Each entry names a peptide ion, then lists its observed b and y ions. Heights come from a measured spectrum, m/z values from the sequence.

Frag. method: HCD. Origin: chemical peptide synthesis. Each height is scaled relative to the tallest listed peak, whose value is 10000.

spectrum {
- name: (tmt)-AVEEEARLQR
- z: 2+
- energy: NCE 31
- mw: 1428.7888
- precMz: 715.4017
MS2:
[175.119, 10000] <y1>
[301.207, 4570] <b1>
[303.178, 1143] <y2>
[400.276, 2856] <b2>
[416.262, 2856] <y3>
[451.246, 857] <y7++>
[507.775, 857] <b7++>
[529.318, 6855] <b3>
[565.302, 1143] <y9++>
[628.346, 6572] <b9++>
[643.400, 6855] <y5>
[658.361, 6001] <b4>
[772.442, 3713] <y6>
[787.404, 7427] <b5>
[858.441, 1143] <b6>
[901.485, 4570] <y7>
[1014.542, 2571] <b7>
[1030.528, 2285] <y8>
[1129.596, 2571] <y9>
[1255.684, 7998] <b9>
}

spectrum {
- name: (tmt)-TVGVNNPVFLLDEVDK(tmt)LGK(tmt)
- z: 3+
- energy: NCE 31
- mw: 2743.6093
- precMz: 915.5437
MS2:
[331.218, 1700] <b1>
[376.276, 1300] <y1>
[430.286, 2100] <b2>
[433.297, 2800] <y2>
[452.323, 10000] <y4++>
[487.308, 1100] <b3>
[509.837, 800] <y5++>
[546.381, 1801] <y3>
[559.371, 1801] <y6++>
[586.376, 2000] <b4>
[623.892, 6299] <y7++>
[681.406, 1100] <y8++>
[700.419, 1899] <b5>
[737.948, 1100] <y9++>
[794.490, 1100] <y10++>
[814.462, 5498] <b6>
[868.024, 1600] <y11++>
[903.639, 1300] <y4>
[911.515, 300] <b7>
[917.558, 300] <y12++>
[966.085, 3799] <y13++>
[1010.583, 1801] <b8>
[1018.666, 1801] <y5>
[1023.106, 800] <y14++>
[1080.127, 1899] <y15++>
[1100.125, 1600] <b16++>
[1117.734, 700] <y6>
[1129.662, 700] <y16++>
[1156.667, 1700] <b17++>
[1157.652, 1600] <b9>
[1158.172, 2100] <y17++>
[1185.178, 700] <b18++>
[1207.707, 1500] <y18++>
[1246.777, 800] <y7>
[1270.736, 800] <b10>
[1361.804, 1700] <y8>
[1383.820, 500] <b11>
[1474.888, 1100] <y9>
[1498.847, 1500] <b12>
[1587.972, 600] <y10>
[1627.889, 300] <b13>
[1726.958, 200] <b14>
[1735.041, 600] <y11>
[1841.985, 900] <b15>
}

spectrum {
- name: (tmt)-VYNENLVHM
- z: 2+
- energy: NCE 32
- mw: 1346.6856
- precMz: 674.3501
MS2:
[287.117, 8701] <y2>
[329.239, 1000] <b1>
[386.186, 800] <y3>
[492.302, 800] <b2>
[499.270, 100] <y4>
[599.825, 1300] <b8++>
[606.345, 1100] <b3>
[613.313, 100] <y5>
[735.387, 2600] <b4>
[849.430, 8999] <b5>
[962.514, 10000] <b6>
[1019.461, 200] <y8>
[1061.583, 8701] <b7>
}

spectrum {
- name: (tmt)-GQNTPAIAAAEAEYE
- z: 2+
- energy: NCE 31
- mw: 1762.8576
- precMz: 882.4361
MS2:
[148.060, 2857] <y1>
[311.124, 9285] <y2>
[415.250, 357] <b2>
[440.166, 357] <y3>
[529.293, 1429] <b3>
[630.341, 8570] <b4>
[640.246, 357] <y5>
[798.431, 10000] <b6>
[911.515, 9643] <b7>
[982.552, 6783] <b8>
[1053.589, 5357] <b9>
[1124.626, 3570] <b10>
[1253.669, 2500] <b11>
[1324.706, 1071] <b12>
[1453.748, 1071] <b13>
}

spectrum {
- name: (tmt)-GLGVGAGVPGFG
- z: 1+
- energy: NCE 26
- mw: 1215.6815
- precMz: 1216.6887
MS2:
[377.182, 400] <y4>
[400.276, 200] <b2>
[457.297, 200] <b3>
[556.366, 800] <b4>
[613.387, 400] <b5>
[684.424, 900] <b6>
[741.446, 2000] <b7>
[840.514, 10000] <b8>
[994.588, 300] <b10>
[1141.657, 700] <b11>
}

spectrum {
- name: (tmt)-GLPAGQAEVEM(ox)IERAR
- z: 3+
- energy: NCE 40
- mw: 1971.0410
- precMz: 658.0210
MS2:
[175.119, 3201] <y1>
[201.632, 2700] <y3++>
[246.156, 1500] <y2>
[266.154, 200] <y4++>
[287.192, 3899] <b1>
[322.696, 700] <y5++>
[396.213, 100] <y6++>
[400.276, 10000] <b2>
[402.257, 1000] <y3>
[497.328, 500] <b3>
[510.269, 300] <y8++>
[531.300, 500] <y4>
[568.366, 6802] <b4>
[625.387, 4199] <b5>
[644.384, 700] <y5>
[702.849, 100] <y12++>
[738.367, 200] <y13++>
[753.446, 4299] <b6>
[786.894, 200] <y14++>
[824.483, 2100] <b7>
[953.525, 3101] <b8>
[1052.594, 600] <b9>
[1181.636, 600] <b10>
}

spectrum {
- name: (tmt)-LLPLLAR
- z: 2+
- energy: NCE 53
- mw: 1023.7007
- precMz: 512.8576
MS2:
[175.119, 8901] <y1>
[246.156, 1300] <y2>
[285.192, 200] <y5++>
[343.254, 10000] <b1>
[359.240, 700] <y3>
[456.338, 9902] <b2>
[472.324, 300] <y4>
[553.391, 800] <b3>
[569.377, 1200] <y5>
[666.475, 1000] <b4>
[682.461, 300] <y6>
}

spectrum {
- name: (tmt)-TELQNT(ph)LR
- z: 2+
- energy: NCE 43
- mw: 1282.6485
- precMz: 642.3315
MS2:
[175.119, 10000] <y1>
[288.203, 4299] <y2>
[331.218, 1801] <b1>
[460.260, 5498] <b2>
[573.345, 4299] <b3>
[701.403, 3601] <b4>
[815.446, 2300] <b5>
}

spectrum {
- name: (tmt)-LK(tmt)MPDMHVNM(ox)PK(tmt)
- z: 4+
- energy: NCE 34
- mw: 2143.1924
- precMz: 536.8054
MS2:
[237.168, 700] <y2++>
[310.686, 300] <y3++>
[343.254, 100] <b1>
[350.760, 200] <b2++>
[367.707, 200] <y4++>
[376.276, 900] <y1>
[416.280, 500] <b3++>
[437.915, 2500] <b7+++>
[470.938, 700] <b8+++>
[473.328, 6499] <y2>
[485.771, 200] <y6++>
[508.953, 3201] <b9+++>
[522.320, 10000] <b5++>
[551.291, 1100] <y7++>
[557.964, 1300] <b10+++>
[587.840, 6201] <b6++>
[620.364, 400] <y3>
[656.370, 3101] <b7++>
[705.904, 300] <b8++>
[734.407, 800] <y4>
[762.925, 300] <b9++>
[833.475, 200] <y5>
[1174.673, 100] <b6>
}

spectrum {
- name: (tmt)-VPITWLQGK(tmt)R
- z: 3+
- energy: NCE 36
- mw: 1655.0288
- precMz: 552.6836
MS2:
[175.119, 700] <y1>
[329.239, 3601] <b1>
[359.232, 100] <y4++>
[415.774, 100] <y5++>
[508.814, 200] <y6++>
[539.375, 600] <b3>
[559.338, 400] <y7++>
[589.398, 200] <y3>
[615.880, 300] <y8++>
[640.423, 1400] <b4>
[664.406, 10000] <y9++>
[717.457, 300] <y4>
[741.466, 600] <b9++>
[826.502, 800] <b5>
[830.541, 200] <y5>
[939.586, 200] <b6>
[1016.620, 200] <y6>
[1117.668, 300] <y7>
[1327.805, 200] <y9>
}

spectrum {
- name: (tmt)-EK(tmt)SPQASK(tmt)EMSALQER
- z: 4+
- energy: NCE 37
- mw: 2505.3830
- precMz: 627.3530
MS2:
[175.119, 10000] <y1>
[304.162, 700] <y2>
[358.739, 2100] <b2++>
[359.213, 1700] <b1>
[402.255, 5801] <b3++>
[432.220, 500] <y3>
[514.811, 3999] <b5++>
[515.319, 2900] <b8+++>
[545.304, 900] <y4>
[550.329, 2700] <b6++>
[558.333, 4700] <b9+++>
[568.636, 700] <y13+++>
[593.845, 700] <b7++>
[602.013, 2500] <b10+++>
[616.341, 2000] <y5>
[631.024, 5298] <b11+++>
[654.703, 8999] <b12+++>
[660.861, 700] <y9++>
[692.397, 4700] <b13+++>
[703.373, 2700] <y6>
[704.377, 2800] <y10++>
[716.733, 2400] <y15+++>
[735.083, 4099] <b14+++>
[739.895, 3101] <y11++>
[778.098, 8198] <b15+++>
[803.503, 800] <b3>
[803.925, 1100] <y12++>
[834.414, 3000] <y7>
[852.451, 6401] <y13++>
[895.967, 2100] <y14++>
[902.516, 500] <b10++>
[946.032, 800] <b11++>
[963.456, 1899] <y8>
[981.550, 1000] <b12++>
[1028.614, 400] <b5>
[1038.092, 800] <b13++>
}

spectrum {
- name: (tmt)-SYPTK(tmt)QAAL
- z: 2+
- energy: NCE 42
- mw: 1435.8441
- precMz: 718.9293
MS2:
[132.102, 300] <y1>
[203.139, 200] <y2>
[317.202, 10000] <b1>
[480.266, 7202] <b2>
[518.316, 2900] <b5++>
[577.318, 400] <b3>
[582.345, 4700] <b6++>
[617.863, 2600] <b7++>
[653.382, 1000] <b8++>
[678.366, 1200] <b4>
[759.493, 1200] <y5>
[860.540, 600] <y6>
[957.593, 3501] <y7>
[1120.656, 800] <y8>
}

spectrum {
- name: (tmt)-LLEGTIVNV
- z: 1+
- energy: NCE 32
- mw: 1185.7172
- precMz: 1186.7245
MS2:
[232.129, 300] <y2>
[331.198, 200] <y3>
[343.254, 7900] <b1>
[456.338, 6001] <b2>
[585.381, 7500] <b3>
[642.402, 3101] <b4>
[743.450, 10000] <b5>
[856.534, 5898] <b6>
[955.603, 2500] <b7>
[1069.646, 700] <b8>
}